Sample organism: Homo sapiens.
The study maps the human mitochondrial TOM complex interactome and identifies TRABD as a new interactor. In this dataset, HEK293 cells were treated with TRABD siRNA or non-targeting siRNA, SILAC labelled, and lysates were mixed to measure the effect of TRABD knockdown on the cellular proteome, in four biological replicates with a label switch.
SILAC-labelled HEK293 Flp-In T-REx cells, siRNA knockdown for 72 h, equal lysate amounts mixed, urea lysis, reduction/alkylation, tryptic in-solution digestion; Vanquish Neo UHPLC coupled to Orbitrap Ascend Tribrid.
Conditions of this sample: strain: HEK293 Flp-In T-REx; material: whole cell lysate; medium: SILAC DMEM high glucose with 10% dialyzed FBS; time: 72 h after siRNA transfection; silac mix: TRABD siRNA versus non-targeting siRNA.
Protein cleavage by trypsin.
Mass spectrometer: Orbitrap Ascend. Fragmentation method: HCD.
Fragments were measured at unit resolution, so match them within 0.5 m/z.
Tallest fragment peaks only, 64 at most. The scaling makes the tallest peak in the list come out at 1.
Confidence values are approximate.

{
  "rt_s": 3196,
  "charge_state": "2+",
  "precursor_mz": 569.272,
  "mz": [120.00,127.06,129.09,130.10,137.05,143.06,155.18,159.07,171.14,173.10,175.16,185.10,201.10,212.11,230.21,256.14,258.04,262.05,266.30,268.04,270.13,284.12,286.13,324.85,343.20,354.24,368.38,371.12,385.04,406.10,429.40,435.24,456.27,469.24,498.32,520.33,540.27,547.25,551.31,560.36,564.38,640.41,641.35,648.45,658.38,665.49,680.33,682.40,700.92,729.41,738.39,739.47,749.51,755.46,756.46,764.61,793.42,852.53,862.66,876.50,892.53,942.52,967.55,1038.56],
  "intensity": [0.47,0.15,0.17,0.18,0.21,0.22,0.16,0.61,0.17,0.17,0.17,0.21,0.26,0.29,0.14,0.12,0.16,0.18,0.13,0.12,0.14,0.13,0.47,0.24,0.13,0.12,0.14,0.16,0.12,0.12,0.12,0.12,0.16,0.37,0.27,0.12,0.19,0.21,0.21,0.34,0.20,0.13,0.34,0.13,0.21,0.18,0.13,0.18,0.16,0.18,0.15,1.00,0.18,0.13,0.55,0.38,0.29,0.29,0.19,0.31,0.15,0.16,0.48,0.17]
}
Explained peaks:
185.10  y1 +R(+10)
256.14  y2 +A
498.32  y4 +LE
658.38  y5 +C(cam)
729.41  y6 +A
876.50  y7 +F
262.05  b2 +FN
640.41  b5 or y5-H2O
560.36  prec-H2O++
Putative IDs: {"FNFAC(cam)LEAR(+10)": 0.99}
Modified residues: carbamidomethylation on C5 and a heavy SILAC label on R9; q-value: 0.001; Protein match: Malonyl-CoA-acyl carrier protein transacylase, mitochondrial (MCAT, Q8IVS2); Residues: 204-212; Stretches of unproven order: F1-N2, L6-E7